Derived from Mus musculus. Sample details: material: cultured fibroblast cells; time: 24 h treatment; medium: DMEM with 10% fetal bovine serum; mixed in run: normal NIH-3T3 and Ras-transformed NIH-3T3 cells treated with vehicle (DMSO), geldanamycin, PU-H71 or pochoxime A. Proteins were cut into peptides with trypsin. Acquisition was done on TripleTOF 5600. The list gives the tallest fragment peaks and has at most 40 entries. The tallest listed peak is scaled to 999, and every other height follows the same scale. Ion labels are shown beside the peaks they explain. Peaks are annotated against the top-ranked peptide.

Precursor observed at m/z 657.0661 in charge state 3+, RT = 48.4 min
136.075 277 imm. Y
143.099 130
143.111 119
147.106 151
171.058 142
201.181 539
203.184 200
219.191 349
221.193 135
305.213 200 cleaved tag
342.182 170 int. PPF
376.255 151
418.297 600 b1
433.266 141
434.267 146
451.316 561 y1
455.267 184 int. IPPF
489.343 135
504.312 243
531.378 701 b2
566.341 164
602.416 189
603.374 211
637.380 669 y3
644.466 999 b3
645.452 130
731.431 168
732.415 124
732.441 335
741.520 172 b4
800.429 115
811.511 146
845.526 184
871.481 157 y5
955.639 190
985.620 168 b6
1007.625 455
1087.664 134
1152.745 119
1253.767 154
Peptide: (+304.21)-IIIPPFLAYGEK(+304.21)
Chance of being right: 99%
Chemical formula: C82[13C]14H153N19[15N]2O22
Matched intensity: 47%
Backbone bonds with an ion: 8 of 11
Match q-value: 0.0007
Protein's organism: Mus musculus
Precursor neutral mass: 1968.176 Da
Order taken from the database: P5-F6, A8-Y9, G10-E11